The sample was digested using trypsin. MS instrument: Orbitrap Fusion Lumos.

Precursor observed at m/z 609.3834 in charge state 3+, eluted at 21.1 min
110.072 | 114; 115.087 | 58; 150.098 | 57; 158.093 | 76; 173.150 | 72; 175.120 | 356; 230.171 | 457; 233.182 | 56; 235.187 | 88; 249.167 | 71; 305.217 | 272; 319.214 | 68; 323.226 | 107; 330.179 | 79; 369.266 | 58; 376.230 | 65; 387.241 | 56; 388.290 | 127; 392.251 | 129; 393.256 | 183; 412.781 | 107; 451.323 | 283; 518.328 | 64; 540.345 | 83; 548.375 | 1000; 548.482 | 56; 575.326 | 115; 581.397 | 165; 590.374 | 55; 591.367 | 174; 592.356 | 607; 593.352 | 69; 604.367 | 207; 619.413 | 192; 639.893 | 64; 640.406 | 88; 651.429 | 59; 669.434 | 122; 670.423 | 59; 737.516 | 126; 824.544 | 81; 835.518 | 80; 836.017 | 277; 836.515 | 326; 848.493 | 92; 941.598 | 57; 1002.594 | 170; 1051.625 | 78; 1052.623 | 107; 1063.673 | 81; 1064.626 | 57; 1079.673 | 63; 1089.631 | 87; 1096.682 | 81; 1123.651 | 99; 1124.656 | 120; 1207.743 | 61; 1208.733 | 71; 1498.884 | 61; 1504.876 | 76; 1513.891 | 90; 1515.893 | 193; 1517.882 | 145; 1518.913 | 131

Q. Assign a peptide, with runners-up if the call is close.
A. [+304.2071]-K[+304.2071]SPGTQAPK[+304.2071]
Probability: 99%
Alternatives: none found

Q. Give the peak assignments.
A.
  451.323 y1
  548.375 y2
  619.413 y3
  1002.594 y7
  1089.631 y8
  737.516 b1
  369.266 b1++
  824.544 b2
  412.781 b2++
  1079.673 b5
  540.345 b5++
  1207.743 b6
  604.367 b6++
  639.893 b7++
  305.217 cleaved tag

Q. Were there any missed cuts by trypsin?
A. 1, on the C-terminal side of K1.

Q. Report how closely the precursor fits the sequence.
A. Computed m/z 609.3820, giving +2.2 ppm error.

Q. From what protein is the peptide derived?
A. Nucleolar and coiled-body phosphoprotein 1 (Nolc1, E9Q5C9), residues 311 to 319.

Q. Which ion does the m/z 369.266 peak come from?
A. m/z 369.266 is labelled b1++, which refers to the first residue (K), charge 2+.